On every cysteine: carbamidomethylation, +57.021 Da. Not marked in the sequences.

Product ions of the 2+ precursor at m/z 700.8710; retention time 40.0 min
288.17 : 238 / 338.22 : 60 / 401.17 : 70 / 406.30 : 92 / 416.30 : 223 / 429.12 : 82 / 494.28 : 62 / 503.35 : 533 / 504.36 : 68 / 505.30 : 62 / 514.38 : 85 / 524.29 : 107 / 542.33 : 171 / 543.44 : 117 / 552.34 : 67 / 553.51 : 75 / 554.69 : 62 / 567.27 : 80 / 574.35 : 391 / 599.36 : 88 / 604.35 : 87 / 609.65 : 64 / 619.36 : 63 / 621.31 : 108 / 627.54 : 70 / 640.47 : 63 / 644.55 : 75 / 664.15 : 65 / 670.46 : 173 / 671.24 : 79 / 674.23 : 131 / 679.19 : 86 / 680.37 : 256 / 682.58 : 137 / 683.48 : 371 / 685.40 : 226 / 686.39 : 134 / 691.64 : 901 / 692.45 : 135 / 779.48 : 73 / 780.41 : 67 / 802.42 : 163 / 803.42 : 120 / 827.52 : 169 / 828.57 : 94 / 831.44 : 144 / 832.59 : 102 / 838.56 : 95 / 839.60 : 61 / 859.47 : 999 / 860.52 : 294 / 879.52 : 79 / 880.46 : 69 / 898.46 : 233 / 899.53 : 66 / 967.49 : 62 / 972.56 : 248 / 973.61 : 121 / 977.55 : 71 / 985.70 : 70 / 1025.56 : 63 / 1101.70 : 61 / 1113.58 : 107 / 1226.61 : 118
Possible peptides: {"LADELGVEASQIR": 0.99}
Error: -2.3 ppm | Explained intensity: 64% | Bond coverage: 10 of 12 | Source protein: aspartyl aminopeptidase (ACA1_366690, L8GM39) | Organism: Acanthamoeba castellanii | Observed mass: 1399.727 Da | Peptide ends: one end was not made by the enzyme | Order not fixed by the main ion series: A2-D3, V7-E8
Assigned peaks:
288.17 : 238 y2 / 338.22 : 60 n/a / 401.17 : 70 a4 / 406.30 : 92 n/a / 416.30 : 223 y3 / 429.12 : 82 b4 / 494.28 : 62 n/a / 503.35 : 533 y4 / 504.36 : 68 y4+i / 505.30 : 62 n/a / 514.38 : 85 a5 / 524.29 : 107 b5-H2O / 542.33 : 171 b5 / 543.44 : 117 n/a / 552.34 : 67 n/a / 553.51 : 75 n/a / 554.69 : 62 n/a / 567.27 : 80 n/a / 574.35 : 391 y5 / 599.36 : 88 b6 / 604.35 : 87 n/a / 609.65 : 64 n/a / 619.36 : 63 n/a / 621.31 : 108 n/a / 627.54 : 70 n/a / 640.47 : 63 n/a / 644.55 : 75 y12²⁺ / 664.15 : 65 n/a / 670.46 : 173 n/a / 671.24 : 79 n/a / 674.23 : 131 n/a / 679.19 : 86 n/a / 680.37 : 256 b7-H2O / 682.58 : 137 n/a / 683.48 : 371 n/a / 685.40 : 226 y6-H2O / 686.39 : 134 n/a / 691.64 : 901 p-H2O²⁺ / 692.45 : 135 n/a / 779.48 : 73 n/a / 780.41 : 67 n/a / 802.42 : 163 y7 / 803.42 : 120 n/a / 827.52 : 169 b8 / 828.57 : 94 b8+i / 831.44 : 144 n/a / 832.59 : 102 n/a / 838.56 : 95 n/a / 839.60 : 61 n/a / 859.47 : 999 y8 / 860.52 : 294 y8+i / 879.52 : 79 n/a / 880.46 : 69 n/a / 898.46 : 233 b9 / 899.53 : 66 b9+i / 967.49 : 62 b10-H2O / 972.56 : 248 y9 / 973.61 : 121 y9+i / 977.55 : 71 n/a / 985.70 : 70 n/a / 1025.56 : 63 n/a / 1101.70 : 61 y10 / 1113.58 : 107 b11 / 1226.61 : 118 b12

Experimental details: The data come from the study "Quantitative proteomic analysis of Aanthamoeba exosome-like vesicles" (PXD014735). Derived from Acanthamoeba castellanii. Recorded for this sample: strain: ATCC 30010; material: extracellular vesicles from culture supernatant; medium: PYG medium (proteose peptone yeast extract glucose); extract: exosome-like vesicle protein, trypsin digest, desalted. Digestion: trypsin. Data were collected with CID fragmentation on LTQ Orbitrap. The fragment scans are low resolution (about ±0.5 m/z).